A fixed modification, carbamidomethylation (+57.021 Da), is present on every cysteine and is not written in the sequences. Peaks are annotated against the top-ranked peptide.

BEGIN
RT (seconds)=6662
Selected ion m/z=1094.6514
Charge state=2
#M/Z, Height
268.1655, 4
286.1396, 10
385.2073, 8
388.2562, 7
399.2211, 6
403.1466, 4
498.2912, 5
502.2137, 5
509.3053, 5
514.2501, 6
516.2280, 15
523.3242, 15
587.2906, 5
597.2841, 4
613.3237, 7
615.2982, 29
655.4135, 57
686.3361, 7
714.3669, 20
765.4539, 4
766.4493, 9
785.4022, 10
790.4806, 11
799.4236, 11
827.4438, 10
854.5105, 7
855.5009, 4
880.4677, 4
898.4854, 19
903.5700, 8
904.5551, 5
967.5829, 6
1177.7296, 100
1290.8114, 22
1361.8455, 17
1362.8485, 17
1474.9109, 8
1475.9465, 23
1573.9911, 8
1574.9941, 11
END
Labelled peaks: y3 (388.2562), y6 (655.4135), y8 (854.5105), y9 (967.5829), y11 (1177.7296), y12 (1290.8114), y13 (1361.8455), y14 (1474.9109), y15 (1573.9911), b5 (516.2280), b6 (615.2982), b7 (714.3669), b8 (827.4438), b9 (898.4854), y7-NH3 (766.4493), b6-H2O (597.2841), b9-H2O (880.4677), internal PAV (268.1655), internal DAV (286.1396), internal DAVV (385.2073), internal IDAV (399.2211), internal PAVIQ (509.3053), internal PILAQ (523.3242), y13 iso1 (1362.8485), y15 iso1 (1574.9941)
Proposed peptides:
#1 TDIDAVVIALPILAQPAVIQK, very high
Modifications: none
Elemental formula: C101H174N24O29
Error: +0.2 ppm
Matched intensity: 78%
Bond coverage: 10 of 20
Protein: NAD(P)-binding protein (SMACR_03815, A0A8S8ZHM1)
Location: 80-100
Neutral mass: 2187.288 Da
Order not shown by the fragments: T1-A5, P11-I12, A14-Q15, P16-V18, I19-K21

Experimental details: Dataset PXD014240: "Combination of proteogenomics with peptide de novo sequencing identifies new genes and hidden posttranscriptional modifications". The sample comes from Sordaria macrospora. The sample: strain: R19027 (wild type); genotype: wild type; genome: PRJNA391581; material: mycelium; time: 7 days; medium: BMM liquid medium; method: trypsin digestion, pH 8. Protein cleavage by trypsin.